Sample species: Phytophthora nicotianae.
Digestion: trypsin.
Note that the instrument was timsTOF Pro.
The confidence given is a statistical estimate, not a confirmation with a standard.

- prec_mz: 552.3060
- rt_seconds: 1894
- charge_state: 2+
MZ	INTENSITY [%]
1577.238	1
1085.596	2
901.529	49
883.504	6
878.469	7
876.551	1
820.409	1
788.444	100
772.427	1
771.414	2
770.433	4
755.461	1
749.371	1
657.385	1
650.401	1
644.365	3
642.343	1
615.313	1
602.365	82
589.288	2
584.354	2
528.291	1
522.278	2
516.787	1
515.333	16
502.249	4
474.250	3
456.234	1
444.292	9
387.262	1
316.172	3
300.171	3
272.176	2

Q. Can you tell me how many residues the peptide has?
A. Its length is 10 residues.

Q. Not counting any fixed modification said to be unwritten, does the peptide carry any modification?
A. Nope.

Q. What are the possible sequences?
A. AMLWSAGLVR (secure)

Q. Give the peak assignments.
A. int. LW-CO 272.176, int. LW 300.171, b3 316.172, y4 444.292, b4 502.249, y5 515.333, y9 2+ 516.787, y6-H2O 584.354, b5 589.288, y6 602.365, y7-H2O 770.433, y7-NH3 771.414, y7 788.444, y8-H2O 883.504, y8 901.529

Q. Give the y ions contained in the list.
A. y4, y5, y6, y7, y8 and y9.

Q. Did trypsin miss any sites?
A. No missed cleavages.

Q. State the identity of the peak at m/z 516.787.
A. It is y9 2+ at m/z 516.787: the last 9 residues (MLWSAGLVR), charge 2+.

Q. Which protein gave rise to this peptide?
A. TKL protein kinase (L914_20658, W2HVW3), residues 65 to 74 (not unique: other genes encoding it, 1).